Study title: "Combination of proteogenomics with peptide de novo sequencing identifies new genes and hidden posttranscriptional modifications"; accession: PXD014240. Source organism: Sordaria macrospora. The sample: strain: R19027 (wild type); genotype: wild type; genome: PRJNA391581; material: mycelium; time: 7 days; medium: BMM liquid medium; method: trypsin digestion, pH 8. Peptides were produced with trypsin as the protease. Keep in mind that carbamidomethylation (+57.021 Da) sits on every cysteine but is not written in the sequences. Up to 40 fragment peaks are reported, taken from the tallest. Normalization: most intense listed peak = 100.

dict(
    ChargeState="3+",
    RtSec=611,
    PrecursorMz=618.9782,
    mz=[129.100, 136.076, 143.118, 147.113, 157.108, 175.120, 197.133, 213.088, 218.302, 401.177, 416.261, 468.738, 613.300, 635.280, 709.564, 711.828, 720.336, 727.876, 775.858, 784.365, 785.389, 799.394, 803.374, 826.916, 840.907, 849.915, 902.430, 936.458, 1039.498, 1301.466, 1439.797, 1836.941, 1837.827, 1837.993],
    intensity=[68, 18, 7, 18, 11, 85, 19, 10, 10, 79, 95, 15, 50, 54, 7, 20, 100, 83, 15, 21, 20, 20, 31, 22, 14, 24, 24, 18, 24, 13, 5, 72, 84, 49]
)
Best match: REDAYPAVHREDQIR - high, 99%
Mods: none
Chemical formula: C78H123N27O26
Bonds covered: 10 of 14
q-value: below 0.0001
From protein: Hypercellular protein HypA (SMACR_06618, A0A8S8ZIF0)
Taxon: Sordaria macrospora
Residues the ladder does not order: A4-Y5, P6-A7, R10-D12
Peak labels: 136.08: imm Y, 157.11: y1-H2O, 175.12: y1, 401.18: b3, 416.26: y3, 468.74: y7-NH3++, 613.30: precursor-NH3+++, 635.28: b5, 711.83: b12-NH3++, 720.34: b12++, 727.88: y12++, 775.86: b13-NH3++, 784.37: b13++, 785.39: y13++, 799.39: y6-NH3, 803.37: b7, 840.91: b14++, 849.92: y14++, 902.43: b8, 936.46: y7-NH3, 1039.50: b9